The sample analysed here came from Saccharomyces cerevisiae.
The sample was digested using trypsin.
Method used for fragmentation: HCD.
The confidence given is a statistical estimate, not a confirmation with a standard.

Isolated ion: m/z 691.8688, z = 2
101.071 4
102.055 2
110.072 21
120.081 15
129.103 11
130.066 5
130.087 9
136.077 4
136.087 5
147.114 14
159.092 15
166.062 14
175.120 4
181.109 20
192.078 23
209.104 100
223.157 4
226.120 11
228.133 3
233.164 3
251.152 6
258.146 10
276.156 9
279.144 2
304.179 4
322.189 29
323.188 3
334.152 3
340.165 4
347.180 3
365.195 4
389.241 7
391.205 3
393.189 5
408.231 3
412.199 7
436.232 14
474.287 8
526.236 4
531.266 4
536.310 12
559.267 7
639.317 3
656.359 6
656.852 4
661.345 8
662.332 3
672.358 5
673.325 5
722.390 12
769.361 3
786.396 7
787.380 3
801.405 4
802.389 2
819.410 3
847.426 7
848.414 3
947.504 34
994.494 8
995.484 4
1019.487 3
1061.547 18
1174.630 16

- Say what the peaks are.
  101.07	imm(Q)
102.06	imm(E)
110.07	imm(H)
120.08	imm(F)
129.10	y1-H2O+
130.09	y1-NH3+
147.11	y1+
159.09	imm(W)
181.11	a2+
209.10	b2+
223.16	int(HL-CO)
226.12	int(PQ)
228.13	int(LN)
251.15	int(HL)
258.15	y2-H2O+
276.16	y2+
304.18	b3-H2O+
322.19	b3+
340.17	int(NPQ)
365.20	int(HLN)
389.24	y3+
412.20	int(PQW)
436.23	b4+
536.31	y4+
559.27	int(PQWF)
661.35	b6+
672.36	int(PQWFL)
722.39	y5+
847.43	b7+
947.50	y7+
994.49	b8+
1061.55	y8+
1174.63	y9+

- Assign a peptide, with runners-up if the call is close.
  AHLNPQWFLEK (99%)

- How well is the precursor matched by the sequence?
  Calculation gives m/z 691.8644, hence an error of +6.3 ppm.

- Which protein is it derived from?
  Large ribosomal subunit protein uL15m (MRPL10, P36520), residues 222 to 232.

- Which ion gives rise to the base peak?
  What appears at m/z 209.104 is b2+, namely the first 2 residues (AH), charge 1+.

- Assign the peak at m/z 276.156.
  The peak at m/z 276.156 belongs to y2+, i.e. the last 2 residues (EK), charge 1+.